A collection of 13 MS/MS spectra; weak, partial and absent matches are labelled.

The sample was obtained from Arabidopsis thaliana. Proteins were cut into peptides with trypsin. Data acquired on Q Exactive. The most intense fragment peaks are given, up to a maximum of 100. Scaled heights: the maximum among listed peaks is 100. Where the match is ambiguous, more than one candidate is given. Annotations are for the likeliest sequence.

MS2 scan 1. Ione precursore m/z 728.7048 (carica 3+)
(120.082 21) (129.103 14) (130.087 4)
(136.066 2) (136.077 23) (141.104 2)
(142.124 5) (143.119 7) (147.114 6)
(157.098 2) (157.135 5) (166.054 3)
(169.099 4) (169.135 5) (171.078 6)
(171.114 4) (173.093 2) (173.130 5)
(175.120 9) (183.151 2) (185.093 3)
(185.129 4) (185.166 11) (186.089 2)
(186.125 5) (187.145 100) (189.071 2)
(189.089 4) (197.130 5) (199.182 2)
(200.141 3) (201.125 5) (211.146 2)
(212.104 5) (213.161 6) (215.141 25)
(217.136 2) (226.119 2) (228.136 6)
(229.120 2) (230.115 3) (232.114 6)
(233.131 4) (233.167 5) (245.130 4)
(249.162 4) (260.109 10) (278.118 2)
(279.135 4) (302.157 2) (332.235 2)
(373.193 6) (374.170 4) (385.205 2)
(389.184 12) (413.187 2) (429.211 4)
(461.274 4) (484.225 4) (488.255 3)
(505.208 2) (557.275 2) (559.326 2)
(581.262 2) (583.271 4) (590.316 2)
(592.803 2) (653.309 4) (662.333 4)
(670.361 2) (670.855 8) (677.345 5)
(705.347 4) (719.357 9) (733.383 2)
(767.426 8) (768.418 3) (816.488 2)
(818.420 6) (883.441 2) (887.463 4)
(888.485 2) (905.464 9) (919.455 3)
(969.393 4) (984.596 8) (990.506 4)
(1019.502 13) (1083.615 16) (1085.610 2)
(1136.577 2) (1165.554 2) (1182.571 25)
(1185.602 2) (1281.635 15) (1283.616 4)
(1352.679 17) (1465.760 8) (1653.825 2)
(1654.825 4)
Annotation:
147.114  y1 +K
332.235  y3 +GK
461.274  y4 +E
590.316  y5 +E
705.347  y6 +S(fo)
818.420  y7 +L
905.464  y8 +S
1019.502  y9 +N
1182.571  y10 +Y
1281.635  y11 +V
1352.679  y12 +A
1465.760  y13 +L
733.383  y13(2+)
1653.825  y15 +GM
215.141  b2 +TI
129.103  y1-18
130.087  y1-17
887.463  y8-18
1165.554  y10-17
583.271  y10-17(2+)
197.130  b2-18
385.205  b4-18
187.145  a2
143.119  internal AV-28
157.135  internal LA-28
171.078  internal ST-18
171.114  internal AV
173.130  internal IS-28
185.129  internal LA
186.089  internal QG
186.125  internal GK
189.071  internal GM
189.089  internal ST
201.125  internal IS
212.104  internal TQ-18
229.120  internal LS(fo)
230.115  internal TQ
302.157  internal GML
373.193  internal GMLA
374.170  internal STQG
136.077  imm(Y)
1654.825  y15 isotope
Match: TISTQGMLAVYNSLS(fo)EEGKK, 80%; alternatively TISTQGMLAVYNS(fo)LSEEGKK, 10%; alternatively none of these, 10%

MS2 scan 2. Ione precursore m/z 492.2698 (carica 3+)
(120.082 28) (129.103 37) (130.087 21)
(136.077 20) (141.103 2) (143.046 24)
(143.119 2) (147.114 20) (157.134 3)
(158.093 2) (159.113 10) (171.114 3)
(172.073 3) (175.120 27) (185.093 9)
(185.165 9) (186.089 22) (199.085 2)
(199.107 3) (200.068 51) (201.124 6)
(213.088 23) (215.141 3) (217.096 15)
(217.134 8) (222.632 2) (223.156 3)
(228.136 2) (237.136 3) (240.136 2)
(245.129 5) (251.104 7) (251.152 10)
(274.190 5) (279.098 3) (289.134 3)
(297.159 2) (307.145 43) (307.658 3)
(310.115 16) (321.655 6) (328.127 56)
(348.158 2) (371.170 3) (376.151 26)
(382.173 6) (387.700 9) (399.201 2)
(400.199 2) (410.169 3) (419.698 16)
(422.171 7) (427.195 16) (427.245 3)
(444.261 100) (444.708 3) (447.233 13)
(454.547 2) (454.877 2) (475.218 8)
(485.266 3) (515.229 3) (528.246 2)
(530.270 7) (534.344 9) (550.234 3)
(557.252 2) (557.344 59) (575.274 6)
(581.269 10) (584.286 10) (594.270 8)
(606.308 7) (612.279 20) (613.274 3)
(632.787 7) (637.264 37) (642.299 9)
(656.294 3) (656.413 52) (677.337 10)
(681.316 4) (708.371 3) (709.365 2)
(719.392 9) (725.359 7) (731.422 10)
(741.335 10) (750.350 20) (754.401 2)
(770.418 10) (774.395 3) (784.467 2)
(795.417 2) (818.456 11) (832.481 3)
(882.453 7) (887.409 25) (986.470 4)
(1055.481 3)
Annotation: no assignments
Match: no peptide assigned

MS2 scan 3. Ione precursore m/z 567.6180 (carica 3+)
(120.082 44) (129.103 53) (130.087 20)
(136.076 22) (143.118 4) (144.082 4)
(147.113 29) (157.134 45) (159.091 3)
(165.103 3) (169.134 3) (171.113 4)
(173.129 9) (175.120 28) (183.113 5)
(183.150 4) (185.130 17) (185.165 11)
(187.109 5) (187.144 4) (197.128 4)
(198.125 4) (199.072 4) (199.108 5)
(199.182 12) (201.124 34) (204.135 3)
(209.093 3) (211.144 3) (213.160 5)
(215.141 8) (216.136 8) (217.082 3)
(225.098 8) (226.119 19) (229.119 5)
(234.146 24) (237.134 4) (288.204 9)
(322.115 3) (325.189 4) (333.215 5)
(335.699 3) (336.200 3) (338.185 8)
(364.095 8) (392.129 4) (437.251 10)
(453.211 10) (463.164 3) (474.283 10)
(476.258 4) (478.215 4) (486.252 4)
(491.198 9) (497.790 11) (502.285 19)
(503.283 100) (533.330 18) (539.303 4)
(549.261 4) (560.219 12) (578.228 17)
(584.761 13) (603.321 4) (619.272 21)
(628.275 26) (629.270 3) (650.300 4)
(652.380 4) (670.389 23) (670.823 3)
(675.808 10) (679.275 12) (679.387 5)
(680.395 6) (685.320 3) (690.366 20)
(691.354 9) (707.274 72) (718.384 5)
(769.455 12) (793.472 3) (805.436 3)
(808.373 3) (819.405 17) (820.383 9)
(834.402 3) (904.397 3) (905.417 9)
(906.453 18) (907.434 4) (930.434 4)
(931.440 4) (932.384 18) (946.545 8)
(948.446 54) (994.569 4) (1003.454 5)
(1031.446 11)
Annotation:
147.113  y1 +K
234.146  y2 +S
333.215  y3 +V
533.330  y5 +SI
670.389  y6 +H
335.699  y6(2+)
769.455  y7 +V
994.569  y9 +PQ
497.790  y9(2+)
392.129  b3 +M(ox)FD(-h2o)
491.198  b4 +V
578.228  b5 +S
707.274  b6 +E
932.384  b8 +PQ
1031.446  b9 +V
584.761  b10(2+) +H
628.275  b11(2+) +S
129.103  y1-18
130.087  y1-17
216.136  y2-18
215.141  y4-17(2+)
652.380  y6-18
560.219  b5-18
619.272  b11-18(2+)
675.808  b12-18(2+)
679.275  a6
1003.454  a9
325.189  internal PQV
338.185  internal HSI
437.251  internal VHSI
120.082  imm(F)
Match: M(ox)FD(-h2o)VSEPQVHSIVSK, 75%; alternatively M(ox)FDVS(-h2o)EPQVHSIVSK, 10%; alternatively none of these, 15%

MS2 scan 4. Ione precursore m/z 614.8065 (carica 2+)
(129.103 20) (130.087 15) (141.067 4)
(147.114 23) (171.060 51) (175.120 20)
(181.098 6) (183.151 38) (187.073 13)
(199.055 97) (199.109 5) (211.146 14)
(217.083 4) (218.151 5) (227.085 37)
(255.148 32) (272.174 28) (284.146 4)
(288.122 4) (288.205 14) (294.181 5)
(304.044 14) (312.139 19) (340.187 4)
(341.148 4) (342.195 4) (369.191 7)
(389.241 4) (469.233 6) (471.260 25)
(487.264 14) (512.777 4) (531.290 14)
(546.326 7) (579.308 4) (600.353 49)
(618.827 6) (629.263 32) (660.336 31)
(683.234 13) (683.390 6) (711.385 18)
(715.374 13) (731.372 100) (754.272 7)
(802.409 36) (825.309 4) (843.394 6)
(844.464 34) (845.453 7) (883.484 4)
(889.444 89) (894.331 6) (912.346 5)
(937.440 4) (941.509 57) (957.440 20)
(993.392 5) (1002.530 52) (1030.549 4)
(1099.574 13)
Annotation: no assignments
Match: unidentified

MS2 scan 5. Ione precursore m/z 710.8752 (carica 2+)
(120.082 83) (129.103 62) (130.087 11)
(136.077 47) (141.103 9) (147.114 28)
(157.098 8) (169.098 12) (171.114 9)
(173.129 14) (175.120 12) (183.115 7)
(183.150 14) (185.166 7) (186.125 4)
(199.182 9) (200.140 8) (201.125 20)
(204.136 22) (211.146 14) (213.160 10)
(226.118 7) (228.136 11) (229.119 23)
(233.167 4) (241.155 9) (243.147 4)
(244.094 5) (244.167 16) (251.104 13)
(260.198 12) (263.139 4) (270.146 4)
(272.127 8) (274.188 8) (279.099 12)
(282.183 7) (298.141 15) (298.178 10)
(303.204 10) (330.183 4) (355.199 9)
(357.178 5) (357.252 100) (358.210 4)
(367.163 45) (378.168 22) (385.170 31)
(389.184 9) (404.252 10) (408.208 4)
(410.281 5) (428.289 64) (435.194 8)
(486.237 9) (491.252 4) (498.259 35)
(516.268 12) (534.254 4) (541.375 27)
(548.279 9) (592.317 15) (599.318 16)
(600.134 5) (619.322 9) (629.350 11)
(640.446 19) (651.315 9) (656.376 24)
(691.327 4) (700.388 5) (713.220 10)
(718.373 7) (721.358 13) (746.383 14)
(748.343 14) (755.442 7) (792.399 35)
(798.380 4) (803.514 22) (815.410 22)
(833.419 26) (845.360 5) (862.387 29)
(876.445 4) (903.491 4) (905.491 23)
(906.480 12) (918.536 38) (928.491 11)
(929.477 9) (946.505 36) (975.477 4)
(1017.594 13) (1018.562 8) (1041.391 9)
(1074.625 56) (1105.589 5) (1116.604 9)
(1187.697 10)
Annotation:
147.114  y1 +K
204.136  y2 +G
303.204  y3 +V
404.252  y4 +T
592.317  y6 +GM
721.358  y7 +E
792.399  y8 +A
905.491  y9 +L
1018.562  y10 +L
1105.589  y11 +S
201.125  b2 +SL
516.268  b5 +S(fo)SL
629.350  b6 +L
700.388  b7 +A
129.103  y1-18
130.087  y1-17
186.125  y2-18
183.115  b2-18
298.141  b3-18
385.170  b4-18
498.259  b5-18
173.129  a2
389.184  internal GMTV
Match: SLS(fo)SLLAEGMTVGK, 50%; alternatively (fo)-SLSSLLAEGMTVGK, 25%; alternatively S(fo)LSSLLAEGMTVGK, 15%; alternatively none of these, 10%

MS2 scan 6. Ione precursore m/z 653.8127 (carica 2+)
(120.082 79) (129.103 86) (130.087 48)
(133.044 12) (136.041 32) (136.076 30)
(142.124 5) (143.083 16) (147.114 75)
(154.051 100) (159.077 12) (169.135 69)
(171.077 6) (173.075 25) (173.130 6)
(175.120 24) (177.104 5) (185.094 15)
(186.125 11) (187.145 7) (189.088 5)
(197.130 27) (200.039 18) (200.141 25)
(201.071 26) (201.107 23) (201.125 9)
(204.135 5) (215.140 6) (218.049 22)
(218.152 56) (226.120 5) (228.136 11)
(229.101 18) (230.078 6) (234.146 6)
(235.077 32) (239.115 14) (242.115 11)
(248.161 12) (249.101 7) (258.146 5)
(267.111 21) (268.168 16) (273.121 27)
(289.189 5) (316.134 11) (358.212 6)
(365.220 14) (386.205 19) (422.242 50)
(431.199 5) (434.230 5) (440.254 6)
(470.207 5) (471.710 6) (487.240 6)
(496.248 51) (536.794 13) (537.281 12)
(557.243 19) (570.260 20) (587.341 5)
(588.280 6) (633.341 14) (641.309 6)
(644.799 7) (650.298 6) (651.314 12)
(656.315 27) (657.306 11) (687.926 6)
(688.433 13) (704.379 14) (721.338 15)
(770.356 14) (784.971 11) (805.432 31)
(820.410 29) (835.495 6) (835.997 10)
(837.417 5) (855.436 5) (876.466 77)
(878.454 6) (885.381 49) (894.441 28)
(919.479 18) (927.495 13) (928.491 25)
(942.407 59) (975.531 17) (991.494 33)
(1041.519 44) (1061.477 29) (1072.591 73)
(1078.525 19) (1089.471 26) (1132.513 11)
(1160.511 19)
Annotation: no assignments
Match: no reliable match

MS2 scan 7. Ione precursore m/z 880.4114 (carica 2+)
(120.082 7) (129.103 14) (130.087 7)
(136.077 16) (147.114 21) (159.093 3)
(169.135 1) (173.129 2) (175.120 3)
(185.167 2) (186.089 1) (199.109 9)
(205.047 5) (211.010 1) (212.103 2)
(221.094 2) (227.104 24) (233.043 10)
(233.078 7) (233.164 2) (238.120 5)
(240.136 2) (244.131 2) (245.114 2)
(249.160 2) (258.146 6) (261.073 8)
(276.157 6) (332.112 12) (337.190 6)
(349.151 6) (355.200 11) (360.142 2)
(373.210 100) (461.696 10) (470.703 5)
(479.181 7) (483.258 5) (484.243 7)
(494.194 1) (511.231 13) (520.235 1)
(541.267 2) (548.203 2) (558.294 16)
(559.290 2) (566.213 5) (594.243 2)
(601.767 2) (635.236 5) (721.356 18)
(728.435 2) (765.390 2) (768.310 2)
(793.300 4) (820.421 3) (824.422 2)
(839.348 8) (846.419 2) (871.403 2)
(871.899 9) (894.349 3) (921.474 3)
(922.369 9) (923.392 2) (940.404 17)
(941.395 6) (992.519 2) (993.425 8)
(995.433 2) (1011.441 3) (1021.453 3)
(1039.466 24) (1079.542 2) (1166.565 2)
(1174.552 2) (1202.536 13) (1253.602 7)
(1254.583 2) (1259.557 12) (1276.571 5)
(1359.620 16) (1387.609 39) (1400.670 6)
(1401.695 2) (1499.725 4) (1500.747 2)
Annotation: no assignments
Match: none found

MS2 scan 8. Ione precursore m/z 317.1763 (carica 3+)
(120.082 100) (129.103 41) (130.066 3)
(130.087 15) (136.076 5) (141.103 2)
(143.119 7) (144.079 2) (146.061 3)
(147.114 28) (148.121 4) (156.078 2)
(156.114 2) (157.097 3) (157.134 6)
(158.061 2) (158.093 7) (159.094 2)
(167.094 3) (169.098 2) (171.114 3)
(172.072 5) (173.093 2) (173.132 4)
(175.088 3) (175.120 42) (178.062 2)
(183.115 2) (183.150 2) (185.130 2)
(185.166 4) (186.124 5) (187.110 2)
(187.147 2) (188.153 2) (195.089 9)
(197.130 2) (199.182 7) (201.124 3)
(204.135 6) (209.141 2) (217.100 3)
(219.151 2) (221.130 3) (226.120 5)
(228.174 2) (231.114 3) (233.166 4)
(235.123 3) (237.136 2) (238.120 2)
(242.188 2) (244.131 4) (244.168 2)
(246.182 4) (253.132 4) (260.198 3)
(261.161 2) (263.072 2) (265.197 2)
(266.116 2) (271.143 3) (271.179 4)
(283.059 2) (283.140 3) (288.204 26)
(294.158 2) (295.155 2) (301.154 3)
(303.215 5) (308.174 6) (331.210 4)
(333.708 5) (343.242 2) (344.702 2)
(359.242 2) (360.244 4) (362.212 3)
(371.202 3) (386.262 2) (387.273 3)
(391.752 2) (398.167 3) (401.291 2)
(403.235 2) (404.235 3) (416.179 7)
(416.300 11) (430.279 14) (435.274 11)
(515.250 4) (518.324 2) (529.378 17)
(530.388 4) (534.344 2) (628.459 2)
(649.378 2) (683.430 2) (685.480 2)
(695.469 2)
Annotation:
175.120  y1 +R
288.204  y2 +L
435.274  y3 +F
534.344  y4 +V
649.378  y5 +D
301.154  b3 +N(deam)GK
416.179  b4 +D
515.250  b5 +V
158.093  y1-17
271.179  y2-17
283.140  b3-18
398.167  b4-18
120.082  imm(F)
Match: N(deam)GKDVFLR, 95%
Theoretical neutral mass: 948.5029 Da; Error: +4.4 ppm; Matched intensity: 36%

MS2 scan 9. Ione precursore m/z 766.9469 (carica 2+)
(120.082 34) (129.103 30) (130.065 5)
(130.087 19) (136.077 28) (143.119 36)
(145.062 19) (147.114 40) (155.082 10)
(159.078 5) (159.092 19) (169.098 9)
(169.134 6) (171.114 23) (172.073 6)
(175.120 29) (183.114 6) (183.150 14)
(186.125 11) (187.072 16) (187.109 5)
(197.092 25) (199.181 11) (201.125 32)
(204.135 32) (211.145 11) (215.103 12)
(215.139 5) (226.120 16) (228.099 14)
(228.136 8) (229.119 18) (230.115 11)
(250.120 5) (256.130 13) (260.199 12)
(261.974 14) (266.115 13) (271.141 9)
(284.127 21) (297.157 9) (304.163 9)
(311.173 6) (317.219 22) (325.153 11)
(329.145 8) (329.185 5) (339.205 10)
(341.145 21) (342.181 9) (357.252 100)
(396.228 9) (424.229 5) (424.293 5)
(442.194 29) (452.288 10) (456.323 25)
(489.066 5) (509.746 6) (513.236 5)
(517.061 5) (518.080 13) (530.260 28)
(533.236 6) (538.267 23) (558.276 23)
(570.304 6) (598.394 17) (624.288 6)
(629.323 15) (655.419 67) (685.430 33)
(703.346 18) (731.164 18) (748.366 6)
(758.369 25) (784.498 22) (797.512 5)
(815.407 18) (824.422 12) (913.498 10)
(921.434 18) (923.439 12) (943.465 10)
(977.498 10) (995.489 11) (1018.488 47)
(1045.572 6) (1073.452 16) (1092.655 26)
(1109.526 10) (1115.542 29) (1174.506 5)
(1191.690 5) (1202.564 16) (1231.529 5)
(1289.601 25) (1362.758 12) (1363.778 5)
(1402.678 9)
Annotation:
147.114  y1 +K
204.135  y2 +G
317.219  y3 +I
598.394  y6 +PAL
655.419  y7 +G
1092.655  y11
1191.690  y12 +V
1362.758  y14 +GN
171.114  b2 +AV
228.136  b3 +G
342.181  b4 +N
538.267  b6 +VN(-nh3)
129.103  y1-18
130.087  y1-17
186.125  y2-18
187.109  y2-17
325.153  b4-17
424.229  b5-17
748.366  b8-17
143.119  a2
226.120  internal GPA
271.141  internal VGN
339.205  internal IGPA
452.288  internal PALIG
Match: AVGNVN(-nh3)NIIGPALIGK, 40%; alternatively AVGNVNN(-nh3)IIGPALIGK, 30%; alternatively none of these, 30%

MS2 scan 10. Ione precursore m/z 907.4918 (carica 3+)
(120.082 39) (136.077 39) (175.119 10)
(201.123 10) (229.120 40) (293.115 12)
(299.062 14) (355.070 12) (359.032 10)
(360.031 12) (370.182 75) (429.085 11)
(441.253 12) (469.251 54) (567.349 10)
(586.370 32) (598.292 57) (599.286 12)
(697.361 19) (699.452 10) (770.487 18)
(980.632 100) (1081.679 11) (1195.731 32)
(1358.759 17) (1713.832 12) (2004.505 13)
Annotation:
175.119  y1 +R
586.370  y5
699.452  y6 +L
770.487  y7 +A
980.632  y9 +PL
1081.679  y10 +T
1195.731  y11 +N
370.182  b3 +C(pyrocam)LL
469.251  b4 +V
598.292  b5 +E
697.361  b6 +V
441.253  a4
201.123  internal VE-28
229.120  internal VE
120.082  imm(F)
136.077  imm(Y)
Match: C(pyrocam)LLVEVVANAFYYNTPLALGILQR, 70%; alternatively none of these, 30%

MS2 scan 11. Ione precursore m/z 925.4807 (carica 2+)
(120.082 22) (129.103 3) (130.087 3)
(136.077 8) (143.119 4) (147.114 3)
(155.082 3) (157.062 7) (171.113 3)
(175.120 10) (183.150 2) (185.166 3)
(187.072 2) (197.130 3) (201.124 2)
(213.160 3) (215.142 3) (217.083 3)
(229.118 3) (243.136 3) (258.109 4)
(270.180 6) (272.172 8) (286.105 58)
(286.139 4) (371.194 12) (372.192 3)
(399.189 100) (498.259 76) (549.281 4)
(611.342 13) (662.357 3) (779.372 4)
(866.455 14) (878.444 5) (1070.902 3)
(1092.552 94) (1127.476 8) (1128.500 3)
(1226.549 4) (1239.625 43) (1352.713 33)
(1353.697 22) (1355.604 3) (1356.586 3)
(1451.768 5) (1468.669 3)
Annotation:
175.120  y1 +R
272.172  y2 +P
549.281  y5 +GGY
866.455  y8 +GFI
1092.552  y10 +PE
1239.625  y11 +F
1352.713  y12 +L
1451.768  y13 +V
157.062  b2 +(fo)-GA
286.105  b3 +E
399.189  b4 +L
498.259  b5 +V
611.342  b6 +L
258.109  a3
371.194  a4
143.119  internal IG-28
171.113  internal IG
185.166  internal LV-28
187.072  internal EG
213.160  internal LV
215.142  internal EL-28
243.136  internal EL
120.082  imm(F)
136.077  imm(Y)
Match: (fo)-GAELVLFPEGFIGGYPR, 90%
Theoretical neutral mass: 1848.9410 Da; Error: +3.1 ppm; Matched intensity: 84%

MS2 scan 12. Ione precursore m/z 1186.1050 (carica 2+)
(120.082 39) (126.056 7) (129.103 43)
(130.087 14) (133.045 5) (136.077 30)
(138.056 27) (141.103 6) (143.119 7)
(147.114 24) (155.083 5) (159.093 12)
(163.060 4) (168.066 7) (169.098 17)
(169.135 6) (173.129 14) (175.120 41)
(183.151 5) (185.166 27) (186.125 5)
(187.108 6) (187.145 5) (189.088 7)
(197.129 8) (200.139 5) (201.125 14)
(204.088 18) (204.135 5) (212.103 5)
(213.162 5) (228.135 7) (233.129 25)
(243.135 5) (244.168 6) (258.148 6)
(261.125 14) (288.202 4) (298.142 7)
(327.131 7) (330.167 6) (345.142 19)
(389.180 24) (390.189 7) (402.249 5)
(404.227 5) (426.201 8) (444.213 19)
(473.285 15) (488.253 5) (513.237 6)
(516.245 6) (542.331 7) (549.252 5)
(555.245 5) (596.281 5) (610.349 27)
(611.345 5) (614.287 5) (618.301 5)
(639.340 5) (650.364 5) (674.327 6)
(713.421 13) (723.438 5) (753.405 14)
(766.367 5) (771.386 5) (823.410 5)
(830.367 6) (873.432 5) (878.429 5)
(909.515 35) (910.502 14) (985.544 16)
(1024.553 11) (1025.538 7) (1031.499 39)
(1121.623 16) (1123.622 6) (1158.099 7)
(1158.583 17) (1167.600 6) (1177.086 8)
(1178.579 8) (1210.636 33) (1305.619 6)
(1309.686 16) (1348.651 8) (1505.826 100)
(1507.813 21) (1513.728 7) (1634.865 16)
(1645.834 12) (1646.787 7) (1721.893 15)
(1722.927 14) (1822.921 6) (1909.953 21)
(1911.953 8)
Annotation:
175.120  y1 +R
288.202  y2 +L
402.249  y3 +N
473.285  y4 +A
610.349  y5 +H
723.438  y6 +L
909.515  y7 +W
1123.622  y9 +VD
1210.636  y10 +S
1309.686  y11 +V
1505.826  y13 +PV
753.405  y13(2+)
1634.865  y14 +E
1721.893  y15 +S
1822.921  y16 +T
1909.953  y17 +S
189.088  b2 +ST
549.252  b6
345.142  b4-18
444.213  b5-18
1177.086  precursor-18(2+)
159.093  imm(W)
Match: STSSVSTSEPVVSVDWLHANLR, 99%
Theoretical neutral mass: 2370.1816 Da; Error: +5.9 ppm; Matched intensity: 34%; Termini: one end was not made by the enzyme

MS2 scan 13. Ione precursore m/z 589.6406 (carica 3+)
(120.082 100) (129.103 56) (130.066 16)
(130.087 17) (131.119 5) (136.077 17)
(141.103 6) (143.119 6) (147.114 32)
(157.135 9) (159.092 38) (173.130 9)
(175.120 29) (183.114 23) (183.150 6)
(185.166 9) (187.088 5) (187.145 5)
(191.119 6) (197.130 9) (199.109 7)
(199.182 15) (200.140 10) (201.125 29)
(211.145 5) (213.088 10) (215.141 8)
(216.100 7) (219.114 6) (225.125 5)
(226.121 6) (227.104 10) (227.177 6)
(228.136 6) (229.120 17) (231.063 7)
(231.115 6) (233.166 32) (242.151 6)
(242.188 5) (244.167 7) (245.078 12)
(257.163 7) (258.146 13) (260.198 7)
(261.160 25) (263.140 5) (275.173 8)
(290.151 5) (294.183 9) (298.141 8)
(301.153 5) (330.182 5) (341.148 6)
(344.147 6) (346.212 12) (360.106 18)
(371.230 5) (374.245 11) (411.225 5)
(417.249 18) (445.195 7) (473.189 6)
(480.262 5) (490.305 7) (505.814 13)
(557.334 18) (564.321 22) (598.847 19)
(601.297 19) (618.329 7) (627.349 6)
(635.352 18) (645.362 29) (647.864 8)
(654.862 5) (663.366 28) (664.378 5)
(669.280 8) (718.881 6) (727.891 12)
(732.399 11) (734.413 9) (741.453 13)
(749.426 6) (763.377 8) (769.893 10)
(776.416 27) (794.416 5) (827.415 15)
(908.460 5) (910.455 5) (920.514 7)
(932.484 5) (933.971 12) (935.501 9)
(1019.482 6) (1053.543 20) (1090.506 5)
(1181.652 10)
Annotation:
147.114  y1 +K
275.173  y2 +Q
346.212  y3 +A
417.249  y4 +A
564.321  y5 +F
635.352  y6 +A
1053.543  y9 +SW(diox)L
1181.652  y10 +K
647.864  y11(2+) +I
769.893  y13(2+) +DE
827.415  y14(2+) +D
229.120  b2 +LD
344.147  b3 +D
473.189  b4 +E
1019.482  b8
129.103  y1-18
130.087  y1-17
257.163  y2-18
258.146  y2-17
618.329  y6-17
201.125  a2
445.195  a4
290.151  internal AFA
360.106  internal DDE
371.230  internal EIK
120.082  imm(F)
159.092  imm(W)
Match: LDDEIKSW(diox)LAFAAQK, 85%; alternatively none of these, 15%
Theoretical neutral mass: 1765.8887 Da; Error: +6.4 ppm; Matched intensity: 41%